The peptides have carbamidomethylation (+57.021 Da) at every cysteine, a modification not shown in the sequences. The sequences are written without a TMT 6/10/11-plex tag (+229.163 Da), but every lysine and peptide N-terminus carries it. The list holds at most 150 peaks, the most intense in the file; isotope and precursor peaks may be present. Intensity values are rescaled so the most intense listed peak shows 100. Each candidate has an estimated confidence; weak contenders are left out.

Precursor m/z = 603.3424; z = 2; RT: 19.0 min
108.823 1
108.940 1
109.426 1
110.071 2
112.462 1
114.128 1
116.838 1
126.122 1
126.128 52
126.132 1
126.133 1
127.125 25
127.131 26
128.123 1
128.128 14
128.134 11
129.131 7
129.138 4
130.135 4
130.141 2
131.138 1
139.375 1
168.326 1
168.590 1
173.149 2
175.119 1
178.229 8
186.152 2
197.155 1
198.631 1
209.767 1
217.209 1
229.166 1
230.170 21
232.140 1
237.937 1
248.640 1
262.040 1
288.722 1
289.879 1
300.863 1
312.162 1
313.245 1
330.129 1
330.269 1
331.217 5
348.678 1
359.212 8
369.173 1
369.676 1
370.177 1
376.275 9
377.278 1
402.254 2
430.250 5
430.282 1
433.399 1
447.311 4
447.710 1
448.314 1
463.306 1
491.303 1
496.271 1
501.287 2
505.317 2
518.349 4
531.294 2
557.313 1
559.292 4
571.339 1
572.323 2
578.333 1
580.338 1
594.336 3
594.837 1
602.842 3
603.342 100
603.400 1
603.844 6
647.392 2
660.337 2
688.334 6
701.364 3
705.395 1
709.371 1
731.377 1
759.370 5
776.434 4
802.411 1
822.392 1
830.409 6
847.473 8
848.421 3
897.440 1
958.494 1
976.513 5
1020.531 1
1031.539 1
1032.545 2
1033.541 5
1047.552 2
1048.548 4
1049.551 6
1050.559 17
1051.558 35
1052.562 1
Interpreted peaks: 126.122 = reporter ion | 126.128 = reporter ion | 126.132 = reporter ion | 126.133 = reporter ion | 127.125 = reporter ion | 127.131 = reporter ion | 128.123 = reporter ion | 128.128 = reporter ion | 128.134 = reporter ion | 129.131 = reporter ion | 129.138 = reporter ion | 130.135 = reporter ion | 130.141 = reporter ion | 131.138 = reporter ion | 230.170 = whole tag | 330.129 = int(AEE) | 331.217 = a1 | 359.212 = b1 | 376.275 = y1 | 377.278 = y1 iso1 | 402.254 = a2 | 430.250 = b2 | 430.282 = y2-NH3 | 447.311 = y2 | 448.314 = y2 iso1 | 518.349 = y3 | 531.294 = a3 | 559.292 = b3 | 594.336 = prec-H2O^2+ | 594.837 = prec-H2O^2+ iso1 | 603.342 = prec^2+ | 603.844 = prec^2+ iso1 | 647.392 = y4 | 660.337 = a4 | 688.334 = b4 | 731.377 = a5 | 759.370 = b5 | 776.434 = y5 | 802.411 = a6 | 830.409 = b6 | 847.473 = y6
Putative IDs:
- EAEEAAK	0.95
Molecular formula: C46[13C]8H90N10[15N]2O18; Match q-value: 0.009; Protein: Macoilin (Maco1, Q4V7D3); Position in protein: 214-220; Taxon: Rattus norvegicus; Precursor neutral mass: 1204.670 Da

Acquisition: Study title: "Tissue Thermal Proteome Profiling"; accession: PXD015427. Material from Rattus norvegicus was analysed. enzyme=trypsin. MS instrument: Q Exactive | fragmentation: HCD.